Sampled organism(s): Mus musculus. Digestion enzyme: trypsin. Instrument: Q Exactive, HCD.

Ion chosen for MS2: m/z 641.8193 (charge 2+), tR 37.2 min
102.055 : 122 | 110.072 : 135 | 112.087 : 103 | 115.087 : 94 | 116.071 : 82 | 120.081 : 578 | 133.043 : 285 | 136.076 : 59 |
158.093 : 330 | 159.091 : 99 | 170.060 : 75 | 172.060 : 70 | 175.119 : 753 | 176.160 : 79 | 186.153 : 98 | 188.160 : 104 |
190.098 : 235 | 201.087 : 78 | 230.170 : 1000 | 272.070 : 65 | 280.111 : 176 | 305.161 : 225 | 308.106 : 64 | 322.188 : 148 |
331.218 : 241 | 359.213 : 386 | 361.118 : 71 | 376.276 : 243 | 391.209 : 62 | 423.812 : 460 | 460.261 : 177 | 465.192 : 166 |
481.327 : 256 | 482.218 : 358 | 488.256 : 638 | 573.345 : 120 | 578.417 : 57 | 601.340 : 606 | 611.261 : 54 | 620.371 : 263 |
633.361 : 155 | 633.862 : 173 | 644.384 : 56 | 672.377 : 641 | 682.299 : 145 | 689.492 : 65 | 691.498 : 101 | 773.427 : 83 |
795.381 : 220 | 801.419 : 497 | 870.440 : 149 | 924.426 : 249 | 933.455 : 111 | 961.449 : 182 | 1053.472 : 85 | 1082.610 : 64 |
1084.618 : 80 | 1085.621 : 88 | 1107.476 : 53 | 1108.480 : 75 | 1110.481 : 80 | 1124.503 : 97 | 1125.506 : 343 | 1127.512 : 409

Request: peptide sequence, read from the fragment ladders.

For precursor m/z 641.8193 and charge 2+: neutral mass 1281.624 Da.

y ions read from the C-terminal end; the starting point is water plus a proton (19.018):
y1 175.119: +156.101 = R
y2 322.188: +147.069 = F
y3 482.218: +160.030 = C(+57.02)
y4 611.261: +129.043 = E
y5 682.299: +71.038 = A
y6 795.381: +113.082 = L/I
y7 924.426: +129.045 = E
Gap between the last y ion and the whole peptide (MH+): 358.21 = E with the terminal +229.16

The b series goes from the N-terminus, and its starting value is a proton (1.007):
b1 359.213: +358.206 = E with the terminal +229.16
b2 488.256: +129.043 = E
b3 601.340: +113.084 = L/I
b4 672.377: +71.037 = A
b5 801.419: +129.042 = E
b6 961.449: +160.030 = C(+57.02)
The whole peptide (MH+ - H2O) lies 303.17 above the last b ion, matching perhaps F + R (order unknown)

The match is (+229.16)-EELAEC(+57.02)FR (calculated mass 1281.623 Da). These steps cannot tell L from I.

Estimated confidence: 0.99
Fragment matches: 102.055 = imm(E), 112.087 = imm(R-NH3), 120.081 = imm(F), 133.043 = imm(C(cam)), 158.093 = y1-NH3, 175.119 = y1, 201.087 = int. AE, 230.170 = intact tag, 280.111 = int. C(+57.02)F-CO, 305.161 = y2-NH3, 308.106 = int. C(+57.02)F, 322.188 = y2, 331.218 = a1, 359.213 = b1, 361.118 = int. AEC(+57.02), 460.261 = a2, 465.192 = y3-NH3, 482.218 = y3, 488.256 = b2, 573.345 = a3, 601.340 = b3, 611.261 = y4, 644.384 = a4, 672.377 = b4, 682.299 = y5, 773.427 = a5, 795.381 = y6, 801.419 = b5, 924.426 = y7, 933.455 = a6, 961.449 = b6